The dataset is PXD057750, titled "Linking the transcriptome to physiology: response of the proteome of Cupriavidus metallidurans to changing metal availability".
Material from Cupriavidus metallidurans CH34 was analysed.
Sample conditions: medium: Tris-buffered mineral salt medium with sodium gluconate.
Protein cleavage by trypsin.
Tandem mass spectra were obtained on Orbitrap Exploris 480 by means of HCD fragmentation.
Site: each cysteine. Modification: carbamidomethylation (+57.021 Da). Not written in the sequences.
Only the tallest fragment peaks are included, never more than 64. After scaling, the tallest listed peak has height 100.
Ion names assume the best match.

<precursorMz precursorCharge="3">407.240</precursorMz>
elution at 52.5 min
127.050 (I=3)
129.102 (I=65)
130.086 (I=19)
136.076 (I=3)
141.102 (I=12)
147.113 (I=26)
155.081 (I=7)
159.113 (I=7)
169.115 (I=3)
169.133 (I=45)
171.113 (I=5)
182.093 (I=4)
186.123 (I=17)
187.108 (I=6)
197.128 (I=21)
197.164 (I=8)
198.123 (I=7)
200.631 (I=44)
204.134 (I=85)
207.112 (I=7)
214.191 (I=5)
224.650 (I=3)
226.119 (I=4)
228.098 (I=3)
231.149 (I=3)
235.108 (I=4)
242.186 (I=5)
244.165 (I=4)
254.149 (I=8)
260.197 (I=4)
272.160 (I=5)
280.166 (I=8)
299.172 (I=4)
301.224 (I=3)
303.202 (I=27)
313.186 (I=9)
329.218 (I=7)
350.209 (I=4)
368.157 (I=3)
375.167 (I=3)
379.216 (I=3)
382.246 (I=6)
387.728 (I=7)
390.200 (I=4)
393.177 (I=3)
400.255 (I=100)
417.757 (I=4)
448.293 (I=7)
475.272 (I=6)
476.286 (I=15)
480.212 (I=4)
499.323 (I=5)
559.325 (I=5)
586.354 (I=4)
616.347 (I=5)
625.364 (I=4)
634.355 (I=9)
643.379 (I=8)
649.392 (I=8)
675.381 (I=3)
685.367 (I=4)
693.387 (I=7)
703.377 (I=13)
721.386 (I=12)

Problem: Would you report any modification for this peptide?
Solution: No modifications to list.

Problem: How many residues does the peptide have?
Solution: 12 amino acid residues.

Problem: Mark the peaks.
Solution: 147.113 is y1 +K, 204.134 is y2 +G, 303.202 is y3 +V, 400.255 is y4 +P, 200.631 is y4 2+, 499.323 is y5 +V, 586.354 is y6 +S, 643.379 is y7 +G, 242.186 is b2 +KI, 329.218 is b3 +S, 476.286 is b4 +F, 634.355 is b6 +TG, 721.386 is b7 +S, 129.102 is y1-H2O, 130.086 is y1-NH3, 186.123 is y2-H2O, 187.108 is y2-NH3, 382.246 is y4-H2O, 625.364 is y7-H2O, 313.186 is y7-H2O 2+, 559.325 is b5-H2O, 280.166 is b5-H2O 2+, 616.347 is b6-H2O, 703.377 is b7-H2O, 214.191 is a2, 301.224 is a3, 448.293 is a4, 693.387 is a7, 169.133 is internal-VP-CO, 197.128 is internal-VP, 207.112 is internal-SF-CO, 235.108 is internal-SF, 254.149 is internal-PVG, 393.177 is internal-SFTG

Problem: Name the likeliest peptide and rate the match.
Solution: KISFTGSVPVGK (99%)

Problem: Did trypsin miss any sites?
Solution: Missed cleavage count: 1; located after K1.